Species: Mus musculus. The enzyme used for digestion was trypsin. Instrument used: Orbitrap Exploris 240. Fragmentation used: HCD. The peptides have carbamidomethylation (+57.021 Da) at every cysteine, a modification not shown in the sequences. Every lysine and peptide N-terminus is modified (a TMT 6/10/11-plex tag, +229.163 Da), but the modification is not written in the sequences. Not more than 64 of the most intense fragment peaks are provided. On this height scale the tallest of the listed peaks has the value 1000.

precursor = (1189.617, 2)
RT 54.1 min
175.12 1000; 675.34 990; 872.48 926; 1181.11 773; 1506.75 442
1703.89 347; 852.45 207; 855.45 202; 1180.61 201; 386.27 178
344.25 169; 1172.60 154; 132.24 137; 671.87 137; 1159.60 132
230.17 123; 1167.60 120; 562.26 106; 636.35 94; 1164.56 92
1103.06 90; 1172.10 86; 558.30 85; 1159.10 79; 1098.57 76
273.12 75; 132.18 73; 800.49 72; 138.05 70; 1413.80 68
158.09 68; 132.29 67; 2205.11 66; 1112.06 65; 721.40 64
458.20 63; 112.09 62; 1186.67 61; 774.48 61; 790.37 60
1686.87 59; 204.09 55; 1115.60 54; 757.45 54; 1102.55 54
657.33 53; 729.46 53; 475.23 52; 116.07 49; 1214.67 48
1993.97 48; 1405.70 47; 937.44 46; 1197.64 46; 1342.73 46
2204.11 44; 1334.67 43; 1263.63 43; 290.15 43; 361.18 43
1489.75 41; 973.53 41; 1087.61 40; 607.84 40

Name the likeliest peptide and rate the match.
RGTGGVDTAAVGAVFDISNADR (prob. 99%)

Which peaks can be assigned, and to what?
175.12: y1+, 675.34: y6+, 872.48: b7+, 1181.11: prec-NH3++, 1506.75: y15+, 1703.89: b16+, 852.45: b16++, 855.45: b7-NH3+, 1180.61: prec-H2O++, 386.27: b1+, 671.87: b13++, 230.17: cleaved tag, 562.26: y5+, 636.35: b12++, 1164.56: y11+, 1103.06: b21++ M+1, 1098.57: b10-NH3+, 273.12: y2-NH3+, 158.09: y1-NH3+, 2205.11: b21+ M+1, 721.40: b14++, 458.20: y4-NH3+, 112.09: imm. R-NH3, 1186.67: a11+, 790.37: y7+, 1686.87: b16-NH3+, 1115.60: b10+, 757.45: b6+, 1102.55: b21++, 657.33: y6-H2O+, 729.46: a6+, 475.23: y4+, 1214.67: b11+, 1405.70: y14+, 937.44: y8+, 1197.64: b11-NH3+, 1342.73: b13+, 2204.11: b21+, 1334.67: y13+, 1263.63: y12+, 290.15: y2+, 361.18: y3+, 973.53: b8+, 1087.61: a10+, 607.84: b11++

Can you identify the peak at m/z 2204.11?
That's b21+ at m/z 2204.11, in other words the first 21 residues (RGTGGVDTAAVGAVFDISNAD), charge 1+.

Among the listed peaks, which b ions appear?
b1, b6, b7, b8, b10, b11, b12, b13, b14, b16 and b21.

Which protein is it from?
Creatine kinase M-type (Ckm, P07310), residues 320 to 341.